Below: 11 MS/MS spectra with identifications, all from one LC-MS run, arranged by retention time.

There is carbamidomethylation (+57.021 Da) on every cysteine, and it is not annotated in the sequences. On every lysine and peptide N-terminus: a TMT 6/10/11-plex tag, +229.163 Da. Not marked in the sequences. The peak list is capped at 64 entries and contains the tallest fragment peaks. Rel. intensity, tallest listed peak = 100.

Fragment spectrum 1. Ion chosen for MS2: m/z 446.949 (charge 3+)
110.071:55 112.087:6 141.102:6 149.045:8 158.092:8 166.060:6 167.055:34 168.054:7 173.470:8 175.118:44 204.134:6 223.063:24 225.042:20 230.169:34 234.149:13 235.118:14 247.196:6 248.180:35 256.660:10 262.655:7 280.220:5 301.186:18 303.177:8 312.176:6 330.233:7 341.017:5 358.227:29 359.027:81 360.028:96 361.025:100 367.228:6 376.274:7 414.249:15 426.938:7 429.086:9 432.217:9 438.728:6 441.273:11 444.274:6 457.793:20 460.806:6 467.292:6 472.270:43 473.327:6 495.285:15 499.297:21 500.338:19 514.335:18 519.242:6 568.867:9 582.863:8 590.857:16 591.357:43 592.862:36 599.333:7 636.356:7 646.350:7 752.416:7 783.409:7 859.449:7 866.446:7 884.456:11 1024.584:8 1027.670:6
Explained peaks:
- 175.118: y1 +R
- 312.176: y2 +H
- 752.416: y7
- 457.793: b5(2+)
- 1027.670: b6 +L
- 514.335: b6(2+)
- 582.863: b7(2+) +H
- 158.092: y1-NH3
- 441.273: parent-NH3(3+)
- 110.071: H immonium
- 112.087: R-NH3 immonium
- 230.169: cleaved tag
Shortlist: {"KQAAGLHR": 0.98}
Modifications: only the fixed ones | Monoisotopic mass: 1337.8297 Da | Explained intensity: 20% | Observed mass: 1337.825 Da

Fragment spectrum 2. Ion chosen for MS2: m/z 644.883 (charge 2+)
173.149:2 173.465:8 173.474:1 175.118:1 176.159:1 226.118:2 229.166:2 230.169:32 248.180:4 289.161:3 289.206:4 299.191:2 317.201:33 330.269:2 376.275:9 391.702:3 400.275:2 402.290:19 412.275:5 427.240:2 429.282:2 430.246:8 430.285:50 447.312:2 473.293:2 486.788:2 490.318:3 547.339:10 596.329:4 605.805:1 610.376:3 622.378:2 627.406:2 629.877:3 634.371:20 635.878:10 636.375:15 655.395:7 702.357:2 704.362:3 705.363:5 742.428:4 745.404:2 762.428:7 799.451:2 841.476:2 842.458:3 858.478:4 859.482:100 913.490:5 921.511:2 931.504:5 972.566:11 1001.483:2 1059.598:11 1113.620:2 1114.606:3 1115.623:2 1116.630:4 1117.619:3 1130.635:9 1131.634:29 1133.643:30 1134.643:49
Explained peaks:
- 376.275: y1 +K
- 490.318: y2 +N
- 547.339: y3 +G
- 634.371: y4 +S
- 762.428: y5 +Q
- 859.482: y6 +P
- 430.246: y6(2+)
- 972.566: y7 +L
- 486.788: y7(2+)
- 317.201: b1 +S
- 430.285: b2 +L
- 655.395: b4 +PQ
- 742.428: b5 +S
- 799.451: b6 +G
- 913.490: b7 +N
- 473.293: y2-NH3
- 745.404: y5-NH3
- 841.476: y6-H2O
- 842.458: y6-NH3
- 412.275: b2-H2O
- 289.206: a1
- 402.290: a2
- 627.406: a4
- 635.878: parent-H2O(2+)
- 636.375: parent-NH3(2+)
- 226.118: int. PQ
- 230.169: cleaved tag
Shortlist: {"SLPQSGNK": 0.99}
Modifications: only the fixed ones | Monoisotopic mass: 1287.7552 Da | Explained intensity: 63% | Observed mass: 1287.751 Da

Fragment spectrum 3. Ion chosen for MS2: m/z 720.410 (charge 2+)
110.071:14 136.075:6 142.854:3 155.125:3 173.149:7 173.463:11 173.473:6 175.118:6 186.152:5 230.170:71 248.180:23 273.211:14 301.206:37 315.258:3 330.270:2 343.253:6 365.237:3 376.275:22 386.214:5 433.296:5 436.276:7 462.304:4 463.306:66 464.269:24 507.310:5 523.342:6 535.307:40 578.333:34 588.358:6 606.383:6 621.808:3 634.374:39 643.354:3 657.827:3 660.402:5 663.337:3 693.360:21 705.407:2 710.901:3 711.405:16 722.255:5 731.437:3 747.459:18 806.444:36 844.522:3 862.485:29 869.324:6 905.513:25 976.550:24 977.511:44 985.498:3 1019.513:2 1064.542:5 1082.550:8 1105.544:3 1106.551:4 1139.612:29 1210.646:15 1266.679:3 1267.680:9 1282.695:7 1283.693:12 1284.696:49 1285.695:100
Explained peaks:
- 376.275: y1 +K
- 463.306: y2 +S
- 578.333: y3 +D
- 693.360: y4 +D
- 806.444: y5 +L
- 905.513: y6 +V
- 976.550: y7 +A
- 1139.612: y8 +Y
- 301.206: b1 +A
- 464.269: b2 +Y
- 535.307: b3 +A
- 634.374: b4 +V
- 747.459: b5 +L
- 862.485: b6 +D
- 977.511: b7 +D
- 1064.542: b8 +S
- 273.211: a1
- 436.276: a2
- 507.310: a3
- 606.383: a4
- 711.405: parent-H2O(2+)
- 136.075: Y immonium
- 230.170: cleaved tag
Shortlist: {"AYAVLDDSK": 0.99}
Modifications: only the fixed ones | Monoisotopic mass: 1438.8073 Da | Explained intensity: 62% | Observed mass: 1438.805 Da

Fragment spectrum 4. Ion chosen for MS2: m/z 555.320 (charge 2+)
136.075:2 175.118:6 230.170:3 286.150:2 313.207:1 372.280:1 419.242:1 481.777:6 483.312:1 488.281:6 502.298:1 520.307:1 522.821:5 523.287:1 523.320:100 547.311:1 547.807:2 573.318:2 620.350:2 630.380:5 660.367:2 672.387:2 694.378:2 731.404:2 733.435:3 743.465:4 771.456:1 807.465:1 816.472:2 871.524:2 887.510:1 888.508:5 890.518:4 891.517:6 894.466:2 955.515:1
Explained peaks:
- 175.118: y1 +R
- 620.350: y5
- 733.435: y6 +L
- 547.311: b3 +M(ox)LG
- 694.378: b4 +F
- 807.465: b5 +L
- 286.150: y2-NH3
- 483.312: b3-CH4SO
- 630.380: b4-CH4SO
- 743.465: b5-CH4SO
- 871.524: b6-CH4SO
- 523.320: parent-CH4SO(2+)
- 230.170: cleaved tag
Shortlist: {"M(ox)LGFLQR": 0.90}
Modifications: oxidation on M1 | Monoisotopic mass: 1108.6266 Da | Explained intensity: 70% | Observed mass: 1108.625 Da

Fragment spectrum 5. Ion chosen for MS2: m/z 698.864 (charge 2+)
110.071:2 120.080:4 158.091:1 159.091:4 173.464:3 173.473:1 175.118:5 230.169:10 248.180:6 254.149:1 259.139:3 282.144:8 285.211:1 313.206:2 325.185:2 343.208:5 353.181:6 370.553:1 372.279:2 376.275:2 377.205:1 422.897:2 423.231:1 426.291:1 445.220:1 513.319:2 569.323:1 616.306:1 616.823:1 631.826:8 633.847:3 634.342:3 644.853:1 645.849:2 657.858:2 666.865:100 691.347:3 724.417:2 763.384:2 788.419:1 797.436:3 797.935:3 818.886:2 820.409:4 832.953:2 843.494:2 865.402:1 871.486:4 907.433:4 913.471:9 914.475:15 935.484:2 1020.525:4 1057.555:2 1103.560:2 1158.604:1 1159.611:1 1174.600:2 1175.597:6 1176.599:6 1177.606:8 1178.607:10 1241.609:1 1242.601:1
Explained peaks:
- 175.118: y1 +R
- 763.384: y6
- 820.409: y7 +G
- 907.433: y8 +S
- 1020.525: y9 +L
- 377.205: b1 +M(ox)
- 634.342: b4 +LSG
- 788.419: b6 +PG
- 935.484: b7 +F
- 158.091: y1-NH3
- 259.139: y2-NH3
- 445.220: y3-NH3
- 426.291: b2-CH4SO
- 513.319: b3-CH4SO
- 724.417: b6-CH4SO
- 871.486: b7-CH4SO
- 1103.560: b8-H2O
- 666.865: parent-CH4SO(2+)
- 120.080: F immonium
- 159.091: W immonium
- 230.169: cleaved tag
Shortlist: {"M(ox)LSGPGFWTR": 0.90}
Modifications: oxidation on M1 | Monoisotopic mass: 1395.7172 Da | Explained intensity: 53% | Observed mass: 1395.713 Da

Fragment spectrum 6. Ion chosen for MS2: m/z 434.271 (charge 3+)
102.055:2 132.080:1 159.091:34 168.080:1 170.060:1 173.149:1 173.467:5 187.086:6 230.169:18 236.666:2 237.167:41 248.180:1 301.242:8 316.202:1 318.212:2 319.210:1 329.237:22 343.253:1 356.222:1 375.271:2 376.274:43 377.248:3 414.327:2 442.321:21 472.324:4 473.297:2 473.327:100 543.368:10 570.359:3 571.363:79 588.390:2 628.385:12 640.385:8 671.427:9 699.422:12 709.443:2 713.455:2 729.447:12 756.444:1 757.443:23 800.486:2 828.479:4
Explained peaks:
- 376.274: y1 +K
- 473.327: y2 +P
- 237.167: y2(2+)
- 329.237: b1 +V
- 442.321: b2 +I
- 571.363: b3 +E
- 757.443: b4 +W
- 828.479: b5 +A
- 301.242: a1
- 414.327: a2
- 543.368: a3
- 729.447: a4
- 800.486: a5
- 102.055: E immonium
- 159.091: W immonium
- 230.169: cleaved tag
Shortlist: {"VIEWAPK": 0.99}
Modifications: only the fixed ones | Monoisotopic mass: 1299.7957 Da | Explained intensity: 83% | Observed mass: 1299.791 Da

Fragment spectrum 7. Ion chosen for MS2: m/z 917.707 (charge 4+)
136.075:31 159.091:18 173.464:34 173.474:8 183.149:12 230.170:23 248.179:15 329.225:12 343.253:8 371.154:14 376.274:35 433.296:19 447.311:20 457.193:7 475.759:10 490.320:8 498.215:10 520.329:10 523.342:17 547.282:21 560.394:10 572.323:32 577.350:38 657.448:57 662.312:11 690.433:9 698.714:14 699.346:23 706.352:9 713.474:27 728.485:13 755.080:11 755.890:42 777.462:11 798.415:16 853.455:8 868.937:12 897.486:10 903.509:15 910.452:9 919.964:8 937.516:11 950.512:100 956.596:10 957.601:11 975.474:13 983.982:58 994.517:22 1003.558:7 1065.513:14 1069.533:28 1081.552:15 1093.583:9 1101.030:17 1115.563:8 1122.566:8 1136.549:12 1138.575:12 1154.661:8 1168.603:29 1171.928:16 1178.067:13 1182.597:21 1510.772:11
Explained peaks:
- 376.274: y1 +K
- 523.342: y2 +F
- 853.455: y5 +SNE
- 950.512: y6 +P
- 475.759: y6(2+)
- 1081.552: y7 +M
- 1182.597: y8 +T
- 343.253: b1 +L
- 699.346: b10(2+)
- 1510.772: b11 +I
- 755.890: b11(2+)
- 868.937: b13(2+) +PE
- 983.982: b15(2+) +TE
- 1065.513: b16(2+) +Y
- 1101.030: b17(2+) +A
- 1136.549: b18(2+) +A
- 897.486: b6-CH4SO
- 910.452: b14-H2O(2+)
- 975.474: b15-NH3(2+)
- 1178.067: b19-H2O(2+)
- 457.193: int. PETE
- 136.075: Y immonium
- 230.170: cleaved tag
Shortlist: {"LM(ox)DIDQEHLGIPETEYAATITMPSNEFK": 0.99}
Modifications: oxidation on M2 | Monoisotopic mass: 3666.8203 Da | Explained intensity: 43% | Observed mass: 3666.799 Da

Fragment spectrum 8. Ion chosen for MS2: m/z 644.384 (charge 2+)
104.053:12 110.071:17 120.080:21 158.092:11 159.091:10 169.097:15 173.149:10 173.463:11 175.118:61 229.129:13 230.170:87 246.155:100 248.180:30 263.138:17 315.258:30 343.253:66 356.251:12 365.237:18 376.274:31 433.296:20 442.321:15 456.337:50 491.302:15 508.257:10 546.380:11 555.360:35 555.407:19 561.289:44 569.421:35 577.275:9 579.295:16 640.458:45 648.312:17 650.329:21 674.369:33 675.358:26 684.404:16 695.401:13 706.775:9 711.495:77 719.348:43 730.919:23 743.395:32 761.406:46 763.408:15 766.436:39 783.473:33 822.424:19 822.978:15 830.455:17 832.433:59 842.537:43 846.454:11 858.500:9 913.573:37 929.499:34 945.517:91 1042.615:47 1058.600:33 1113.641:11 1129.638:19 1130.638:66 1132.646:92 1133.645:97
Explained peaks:
- 175.118: y1 +R
- 246.155: y2 +A
- 577.275: y5 +MAE
- 648.312: y6 +A
- 719.348: y7 +A
- 832.433: y8 +L
- 945.517: y9 +L
- 343.253: b1 +L
- 456.337: b2 +L
- 569.421: b3 +L
- 640.458: b4 +A
- 711.495: b5 +A
- 842.537: b6 +M
- 913.573: b7 +A
- 1042.615: b8 +E
- 158.092: y1-NH3
- 229.129: y2-NH3
- 315.258: a1
- 104.053: M immonium
- 230.170: cleaved tag
Shortlist: {"LLLAAMAEAR": 0.99}
Modifications: only the fixed ones | Monoisotopic mass: 1286.7583 Da | Explained intensity: 46% | Observed mass: 1286.753 Da

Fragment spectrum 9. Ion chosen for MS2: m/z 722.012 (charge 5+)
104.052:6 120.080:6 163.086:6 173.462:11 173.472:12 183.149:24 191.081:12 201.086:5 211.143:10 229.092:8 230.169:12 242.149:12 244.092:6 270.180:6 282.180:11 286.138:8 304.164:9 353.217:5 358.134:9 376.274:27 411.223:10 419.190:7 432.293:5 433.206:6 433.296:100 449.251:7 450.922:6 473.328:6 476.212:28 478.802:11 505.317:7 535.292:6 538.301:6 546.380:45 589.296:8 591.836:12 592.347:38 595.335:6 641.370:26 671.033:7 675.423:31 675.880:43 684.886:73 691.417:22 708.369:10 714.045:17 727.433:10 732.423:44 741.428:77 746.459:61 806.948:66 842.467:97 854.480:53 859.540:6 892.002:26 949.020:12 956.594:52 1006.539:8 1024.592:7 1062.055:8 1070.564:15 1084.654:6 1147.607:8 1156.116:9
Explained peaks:
- 376.274: y1 +K
- 433.296: y2 +G
- 546.380: y3 +I
- 675.423: y4 +E
- 746.459: y5 +A
- 859.540: y6 +I
- 956.594: y7 +P
- 478.802: y7(2+)
- 1084.654: y8 +Q
- 449.251: b6(2+)
- 535.292: b8(2+) +TA
- 591.836: b9(2+) +L
- 641.370: b10(2+) +V
- 684.886: b11(2+) +S
- 741.428: b12(2+) +I
- 806.948: b13(2+) +M
- 842.467: b14(2+) +A
- 892.002: b15(2+) +V
- 949.020: b16(2+) +N
- 1070.564: b18(2+) +NE
- 675.880: b11-H2O(2+)
- 732.423: b12-H2O(2+)
- 1062.055: b18-NH3(2+)
- 183.149: int. PI-CO
- 201.086: int. AE
- 211.143: int. PI
- 229.092: int. NN
- 242.149: int. IQ
- 244.092: int. NE
- 270.180: int. IGV
- 282.180: int. PIA
- 358.134: int. NNE
- 411.223: int. PIAE
- 104.052: M immonium
- 230.169: cleaved tag
Shortlist: {"DAIRPDTALVSIMAVNNEIGVIQPIAEIGK": 0.99}
Modifications: only the fixed ones | Monoisotopic mass: 3605.0268 Da | Explained intensity: 74% | Observed mass: 3605.024 Da

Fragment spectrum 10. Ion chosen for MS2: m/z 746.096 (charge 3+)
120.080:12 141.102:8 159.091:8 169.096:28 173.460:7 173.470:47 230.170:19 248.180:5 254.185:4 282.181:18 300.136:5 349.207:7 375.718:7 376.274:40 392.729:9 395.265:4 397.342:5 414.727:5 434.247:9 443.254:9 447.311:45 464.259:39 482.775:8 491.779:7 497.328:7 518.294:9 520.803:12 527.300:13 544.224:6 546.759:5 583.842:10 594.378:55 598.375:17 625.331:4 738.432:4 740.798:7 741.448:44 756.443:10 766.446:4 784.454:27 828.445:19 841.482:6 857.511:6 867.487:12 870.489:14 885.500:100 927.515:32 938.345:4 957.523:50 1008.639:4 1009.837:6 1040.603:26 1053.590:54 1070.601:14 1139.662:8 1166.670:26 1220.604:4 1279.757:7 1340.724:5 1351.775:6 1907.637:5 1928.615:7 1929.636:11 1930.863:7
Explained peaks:
- 376.274: y1 +K
- 447.311: y2 +A
- 594.378: y3 +F
- 741.448: y4 +F
- 870.489: y5 +E
- 957.523: y6 +S
- 1070.601: y7 +I
- 1351.775: y10 +PAI
- 497.328: b3 +GPI
- 598.375: b4 +T
- 784.454: b5 +W
- 885.500: b6 +T
- 1053.590: b8 +PA
- 1166.670: b9 +I
- 1279.757: b10 +I
- 766.446: b5-H2O
- 867.487: b6-H2O
- 857.511: a6
- 141.102: int. PA-CO
- 169.096: int. PA
- 282.181: int. PAI
- 395.265: int. PAII
- 120.080: F immonium
- 159.091: W immonium
- 230.170: cleaved tag
Shortlist: {"GPITWTPAIISEFFAK": 0.99}
Modifications: only the fixed ones | Monoisotopic mass: 2235.2709 Da | Explained intensity: 61% | Observed mass: 2235.266 Da

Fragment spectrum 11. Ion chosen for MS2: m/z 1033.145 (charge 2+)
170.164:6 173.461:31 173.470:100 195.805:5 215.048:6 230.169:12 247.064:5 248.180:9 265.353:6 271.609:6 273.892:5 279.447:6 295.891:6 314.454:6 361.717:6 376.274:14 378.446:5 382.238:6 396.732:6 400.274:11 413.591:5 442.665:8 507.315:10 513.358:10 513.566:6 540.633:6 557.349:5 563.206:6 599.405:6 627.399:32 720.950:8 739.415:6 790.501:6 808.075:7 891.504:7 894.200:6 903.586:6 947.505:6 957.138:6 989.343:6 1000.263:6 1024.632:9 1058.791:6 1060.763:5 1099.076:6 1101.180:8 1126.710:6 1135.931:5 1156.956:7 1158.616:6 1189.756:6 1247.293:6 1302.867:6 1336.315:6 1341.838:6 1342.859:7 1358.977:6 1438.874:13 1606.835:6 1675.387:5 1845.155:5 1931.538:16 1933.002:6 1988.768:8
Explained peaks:
- 376.274: y1 +K
- 507.315: y2 +M
- 790.501: y5 +AVL
- 903.586: y6 +L
- 1341.838: y10
- 1438.874: y11 +P
- 400.274: b2 +LG
- 513.358: b3 +L
- 627.399: b4 +N
- 557.349: y8-H2O(2+)
- 599.405: a4
- 1024.632: parent-NH3(2+)
- 230.169: cleaved tag
Shortlist: {"LGLNPPIEVLAVLMK": 0.99}
Modifications: only the fixed ones | Monoisotopic mass: 2064.2787 Da | Explained intensity: 24% | Observed mass: 2064.275 Da

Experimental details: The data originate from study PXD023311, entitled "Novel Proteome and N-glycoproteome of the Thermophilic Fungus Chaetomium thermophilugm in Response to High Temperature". The material is from Thermochaetoides thermophila. Sample details: strain: CGMCC 3.17990; material: mycelium; medium: CCM medium; time: 3 days growth; temperature: 30, 50 and 55 °C mixed in one TMT set; fraction: 14. The protein sample was treated with trypsin for digestion. MS instrument: Q Exactive Plus | fragmentation: HCD.